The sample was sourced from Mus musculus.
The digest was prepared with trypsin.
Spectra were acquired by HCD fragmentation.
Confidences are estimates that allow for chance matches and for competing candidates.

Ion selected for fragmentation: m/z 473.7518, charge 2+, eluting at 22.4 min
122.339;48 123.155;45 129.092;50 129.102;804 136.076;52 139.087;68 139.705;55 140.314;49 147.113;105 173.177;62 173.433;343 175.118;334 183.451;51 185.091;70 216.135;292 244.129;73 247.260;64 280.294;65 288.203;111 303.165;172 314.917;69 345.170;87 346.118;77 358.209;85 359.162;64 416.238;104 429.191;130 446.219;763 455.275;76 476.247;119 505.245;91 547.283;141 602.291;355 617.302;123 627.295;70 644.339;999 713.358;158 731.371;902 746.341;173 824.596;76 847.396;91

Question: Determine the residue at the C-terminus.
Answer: R, arginine.

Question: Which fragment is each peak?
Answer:
175.12,y1 +R
476.25,y4 +SVD
547.28,y5 +A
644.34,y6 +P
731.37,y7 +S
216.14,b2 +SK
303.17,b3 +S
713.36,y7-H2O
185.09,SP internal

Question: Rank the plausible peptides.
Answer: SKSPASVDR
Confidence in the match: secure, 99%
Next best: none close

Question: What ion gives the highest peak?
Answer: The peak at m/z 644.339 belongs to y6, i.e. the last 6 residues (PASVDR), charge 1+.

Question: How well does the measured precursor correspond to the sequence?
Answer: The m/z should be 473.7513 in theory, so the error is +1.1 ppm.

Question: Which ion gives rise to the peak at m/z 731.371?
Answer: The signal at m/z 731.371 is annotated y7: the last 7 residues (SPASVDR), charge 1+.

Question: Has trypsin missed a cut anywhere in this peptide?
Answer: The enzyme failed to cut after K2, giving a count of 1.